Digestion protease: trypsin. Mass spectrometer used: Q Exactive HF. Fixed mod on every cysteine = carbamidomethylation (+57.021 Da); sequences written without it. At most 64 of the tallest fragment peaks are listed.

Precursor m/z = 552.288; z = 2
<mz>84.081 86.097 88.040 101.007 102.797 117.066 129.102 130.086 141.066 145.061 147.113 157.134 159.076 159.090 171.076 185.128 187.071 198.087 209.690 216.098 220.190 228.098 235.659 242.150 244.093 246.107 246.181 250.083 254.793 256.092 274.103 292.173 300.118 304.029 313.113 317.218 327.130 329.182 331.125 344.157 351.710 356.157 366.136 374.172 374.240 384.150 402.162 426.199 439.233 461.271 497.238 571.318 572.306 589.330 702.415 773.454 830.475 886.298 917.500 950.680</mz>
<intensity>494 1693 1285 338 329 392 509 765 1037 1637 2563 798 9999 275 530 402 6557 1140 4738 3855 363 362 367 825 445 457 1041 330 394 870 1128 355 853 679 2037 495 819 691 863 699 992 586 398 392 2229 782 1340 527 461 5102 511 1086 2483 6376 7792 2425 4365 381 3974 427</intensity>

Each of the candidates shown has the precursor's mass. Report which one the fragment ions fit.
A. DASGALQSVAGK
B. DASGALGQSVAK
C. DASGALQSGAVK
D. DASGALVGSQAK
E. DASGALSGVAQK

It's C: DASGALQSGAVK. A count of matched b and y ions gives 13 for A, 12 for B, 15 for C, 11 for D and 11 for E.

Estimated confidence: secure
Peak annotations:
K-NH3 immonium: 84.081
L/I immonium: 86.097
a1: 88.040
internal-SG-CO: 117.066
y1-H2O: 129.102
y1-NH3: 130.086
internal-SG: 145.061
y1: 147.113
internal-AL-CO: 157.134
a2: 159.076
internal-AL: 185.128
b2: 187.071
internal-QS-H2O: 198.087
internal-QS: 216.098
internal-LQ: 242.150
a3: 246.107
y2: 246.181
b3-H2O: 256.092
b3: 274.103
b4-H2O: 313.113
y3: 317.218
internal-LQS: 329.182
b4: 331.125
internal-QSGA: 344.157
y7(2+): 351.710
y4: 374.240
b5-H2O: 384.150
b5: 402.162
y5: 461.271
b6-H2O: 497.238
y6-H2O: 571.318
y6-NH3: 572.306
y6: 589.330
y7: 702.415
y8: 773.454
y9: 830.475
y10: 917.500